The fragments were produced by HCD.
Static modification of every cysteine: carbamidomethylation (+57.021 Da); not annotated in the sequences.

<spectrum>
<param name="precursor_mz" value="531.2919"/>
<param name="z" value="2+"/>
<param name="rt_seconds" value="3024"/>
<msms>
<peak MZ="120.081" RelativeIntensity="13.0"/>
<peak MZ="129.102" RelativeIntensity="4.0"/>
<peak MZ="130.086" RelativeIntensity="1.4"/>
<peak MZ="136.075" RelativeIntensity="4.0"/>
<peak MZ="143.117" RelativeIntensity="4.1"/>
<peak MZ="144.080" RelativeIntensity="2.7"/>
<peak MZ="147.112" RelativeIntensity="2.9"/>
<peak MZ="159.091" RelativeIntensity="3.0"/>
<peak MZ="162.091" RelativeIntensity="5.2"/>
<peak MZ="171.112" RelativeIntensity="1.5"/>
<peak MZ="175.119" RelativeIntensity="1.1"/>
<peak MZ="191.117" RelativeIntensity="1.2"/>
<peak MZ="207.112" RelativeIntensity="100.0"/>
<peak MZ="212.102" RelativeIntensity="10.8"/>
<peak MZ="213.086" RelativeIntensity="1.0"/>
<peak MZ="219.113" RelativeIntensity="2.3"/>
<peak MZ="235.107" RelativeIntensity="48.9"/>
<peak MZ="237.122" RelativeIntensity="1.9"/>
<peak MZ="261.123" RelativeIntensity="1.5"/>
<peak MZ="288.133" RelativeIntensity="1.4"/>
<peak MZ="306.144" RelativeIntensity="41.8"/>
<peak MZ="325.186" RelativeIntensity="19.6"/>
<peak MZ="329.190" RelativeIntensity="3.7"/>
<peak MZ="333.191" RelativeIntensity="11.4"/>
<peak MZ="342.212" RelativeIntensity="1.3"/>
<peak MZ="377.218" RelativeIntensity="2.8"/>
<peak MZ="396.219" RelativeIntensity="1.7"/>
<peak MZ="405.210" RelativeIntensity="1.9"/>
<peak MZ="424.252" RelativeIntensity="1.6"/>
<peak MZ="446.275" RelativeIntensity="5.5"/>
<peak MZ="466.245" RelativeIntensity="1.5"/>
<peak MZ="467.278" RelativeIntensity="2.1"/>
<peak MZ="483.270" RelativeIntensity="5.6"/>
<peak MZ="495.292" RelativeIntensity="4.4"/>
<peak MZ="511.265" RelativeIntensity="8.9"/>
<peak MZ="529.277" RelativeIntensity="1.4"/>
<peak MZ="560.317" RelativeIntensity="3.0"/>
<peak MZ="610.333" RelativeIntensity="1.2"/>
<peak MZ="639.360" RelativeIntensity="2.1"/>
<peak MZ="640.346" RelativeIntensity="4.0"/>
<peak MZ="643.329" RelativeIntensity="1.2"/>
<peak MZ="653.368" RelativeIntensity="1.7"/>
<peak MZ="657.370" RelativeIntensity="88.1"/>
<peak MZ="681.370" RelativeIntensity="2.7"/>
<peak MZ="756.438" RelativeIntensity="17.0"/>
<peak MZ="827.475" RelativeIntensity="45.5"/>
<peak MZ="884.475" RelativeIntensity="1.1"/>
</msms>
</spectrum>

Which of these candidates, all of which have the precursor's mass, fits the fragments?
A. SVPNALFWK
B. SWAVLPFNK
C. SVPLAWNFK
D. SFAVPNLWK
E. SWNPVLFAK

Answer: D
How many b and y ions match? 2 for A, 1 for B, 1 for C, 11 for D and 1 for E.

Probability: 99%
Fragment annotation: 120.08 -> imm(F), 129.10 -> y1-18, 130.09 -> y1-17, 143.12 -> int AV-28, 147.11 -> y1, 159.09 -> imm(W), 171.11 -> int AV, 191.12 -> int FA-28, 207.11 -> a2, 212.10 -> int PN, 219.11 -> int FA, 235.11 -> b2, 288.13 -> b3-18, 306.14 -> b3, 325.19 -> int PNL, 329.19 -> y5^2, 333.19 -> y2, 377.22 -> a4, 405.21 -> b4, 424.25 -> int VPNL, 446.28 -> y3, 511.27 -> int PNLW, 560.32 -> y4, 640.35 -> y5-17, 657.37 -> y5, 756.44 -> y6, 827.48 -> y7